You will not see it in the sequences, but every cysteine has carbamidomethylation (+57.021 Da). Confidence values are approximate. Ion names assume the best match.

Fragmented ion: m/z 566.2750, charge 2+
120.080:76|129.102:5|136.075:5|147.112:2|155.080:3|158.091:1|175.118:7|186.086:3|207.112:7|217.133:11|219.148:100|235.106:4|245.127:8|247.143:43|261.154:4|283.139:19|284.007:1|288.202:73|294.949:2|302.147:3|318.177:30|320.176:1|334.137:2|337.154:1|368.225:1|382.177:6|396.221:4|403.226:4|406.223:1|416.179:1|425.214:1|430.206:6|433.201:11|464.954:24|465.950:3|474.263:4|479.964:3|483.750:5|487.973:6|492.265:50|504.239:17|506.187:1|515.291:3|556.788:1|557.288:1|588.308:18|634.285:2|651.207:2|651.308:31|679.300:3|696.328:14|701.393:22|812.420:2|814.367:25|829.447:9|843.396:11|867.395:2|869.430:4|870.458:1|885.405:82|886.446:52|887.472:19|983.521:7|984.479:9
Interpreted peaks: 147.112 y1 +K, 261.154 y2 +N, 433.201 y4 +DG, 504.239 y5 +A, 651.308 y6 +F, 885.405 y8 +AY, 984.479 y9 +V, 247.143 b2 +FV, 318.177 b3 +A, 814.367 b7, 129.102 y1-H2O, 416.179 y4-NH3, 634.285 y6-NH3, 867.395 y8-H2O, 219.148 a2, 207.112 int(AY-CO), 235.106 int(AY), 334.137 int(FAD), 382.177 int(AYF), 120.080 imm(F), 136.075 imm(Y)
Assignment: FVAYFADGNK
Reliability: 99%
Modifications: none | Elemental formula: C54H74N12O15 | Calculated monoisotopic mass: 1130.5397 Da | Precursor mass error: -3.7 ppm | Share of listed intensity explained: 53% | Cleavages seen: 9 of 9 | From protein: BBSome complex member BBS5 (BBS5, Q8N3I7) | Organism: Homo sapiens | Residues whose order the peaks leave open: none

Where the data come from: The analysed material came from Homo sapiens. Fragmentation: HCD.